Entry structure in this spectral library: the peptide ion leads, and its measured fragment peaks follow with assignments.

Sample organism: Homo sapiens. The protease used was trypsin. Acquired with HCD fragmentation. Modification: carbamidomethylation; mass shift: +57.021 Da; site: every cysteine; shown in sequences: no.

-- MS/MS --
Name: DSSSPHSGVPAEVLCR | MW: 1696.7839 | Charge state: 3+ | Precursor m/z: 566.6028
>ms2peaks
101.071; 35 / 102.055; 37 (imm. E) / 110.072; 85 (imm. H) / 120.081; 51 / 129.102; 100 / 130.050; 21 / 130.086; 30 / 136.076; 53 /
141.102; 58 (int(PA-CO)) / 147.113; 47 / 169.097; 59 (int(PA)) / 173.129; 16 / 175.071; 62 (a2) / 175.119; 70 (y1) / 187.144; 99 / 197.128; 25 (int(VP)) /
199.181; 22 / 201.123; 20 / 203.066; 29 (b2) / 207.110; 20 / 215.139; 42 / 235.118; 30 (int(PH)) / 298.139; 37 (int(PAE)) / 318.123; 17 (y2-NH3) /
335.149; 37 (y2) / 422.721; 91 (y7++) / 448.234; 84 (y3) / 450.243; 15 / 478.241; 17 (int(PHSGV)) / 547.303; 74 (y4) / 585.374; 23 / 637.334; 20 /
676.345; 100 (y5) / 747.382; 79 (y6) / 755.291; 28 (b8) / 826.366; 23 (a9) / 836.348; 20 (b9-H2O) / 844.436; 66 (y7) / 854.364; 82 (b9) / 918.491; 34
Match probability: 0.99

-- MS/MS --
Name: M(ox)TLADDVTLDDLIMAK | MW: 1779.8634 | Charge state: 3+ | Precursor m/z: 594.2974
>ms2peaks
101.071; 14 / 110.072; 53 / 120.081; 72 / 129.102; 42 (y1-H2O) / 130.086; 26 (y1-NH3) / 133.086; 14 / 136.076; 100 / 147.113; 46 (y1) /
175.119; 17 / 183.149; 27 / 185.092; 13 (b2-CH4SO) / 187.144; 27 / 201.123; 10 (y2-NH3) / 215.139; 15 / 218.150; 14 (y2) / 223.155; 30 /
249.090; 17 (b2) / 251.150; 14 / 285.008; 11 / 294.181; 10 / 299.061; 10 / 313.150; 15 / 344.145; 12 (int(LDD)) / 349.190; 23 (y3) /
355.069; 31 / 356.070; 42 / 357.067; 20 / 362.173; 11 (b3) / 457.227; 12 (int(LDDL)) / 500.225; 14 / 663.263; 20 (b6) / 670.330; 23 /
690.376; 10 / 736.424; 20 / 765.436; 23 / 805.411; 39 (y7) / 833.382; 11 / 937.432; 14 / 946.548; 12 / 1093.595; 13
Match probability: 0.99